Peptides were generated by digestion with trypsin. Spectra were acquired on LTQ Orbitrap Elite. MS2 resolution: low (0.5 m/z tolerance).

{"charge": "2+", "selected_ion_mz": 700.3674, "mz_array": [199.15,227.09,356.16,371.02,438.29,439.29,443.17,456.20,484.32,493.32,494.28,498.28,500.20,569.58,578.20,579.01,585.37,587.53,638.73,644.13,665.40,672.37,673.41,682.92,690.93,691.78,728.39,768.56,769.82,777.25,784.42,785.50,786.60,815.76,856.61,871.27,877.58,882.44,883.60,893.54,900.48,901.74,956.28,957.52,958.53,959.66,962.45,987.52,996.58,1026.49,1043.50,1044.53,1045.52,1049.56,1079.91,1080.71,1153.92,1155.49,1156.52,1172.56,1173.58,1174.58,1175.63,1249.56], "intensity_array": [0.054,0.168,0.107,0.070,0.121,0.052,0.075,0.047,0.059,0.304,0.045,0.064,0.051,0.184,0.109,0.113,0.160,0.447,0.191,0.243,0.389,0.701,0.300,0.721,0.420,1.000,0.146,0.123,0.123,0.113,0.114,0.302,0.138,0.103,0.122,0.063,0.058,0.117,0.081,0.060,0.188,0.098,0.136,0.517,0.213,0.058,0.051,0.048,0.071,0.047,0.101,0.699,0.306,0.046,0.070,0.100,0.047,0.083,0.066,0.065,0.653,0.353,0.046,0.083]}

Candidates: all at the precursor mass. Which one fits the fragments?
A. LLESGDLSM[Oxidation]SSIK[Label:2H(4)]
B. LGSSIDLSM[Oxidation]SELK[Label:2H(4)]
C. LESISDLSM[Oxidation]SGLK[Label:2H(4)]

A, LLESGDLSM[Oxidation]SSIK[Label:2H(4)]. Matched b and y fragment ions: 19 for A, 2 for B and 6 for C.

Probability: 99%
Peak annotations: a2+ = 199.15; b2+ = 227.09; b3+ = 356.16; y4+ = 438.29; b4+ = 443.17; b5+ = 500.20; y5+ = 585.37; y11++ = 587.53; y12++ = 644.13; y6+ = 672.37; y6+ isotope = 673.41; precursor-H2O++ = 691.78; b7+ = 728.39; y7+ = 785.50; y7+ isotope = 786.60; y8-H2O+ = 882.44; y8-H2O+ isotope = 883.60; y8+ = 900.48; y9+ = 957.52; y9+ isotope = 958.53; b9+ = 962.45; y10-H2O+ = 1026.49; y10+ = 1044.53; y10+ isotope = 1045.52; b10+ = 1049.56; y11-H2O+ = 1155.49; y11+ = 1173.58; y11+ isotope = 1174.58; b12+ = 1249.56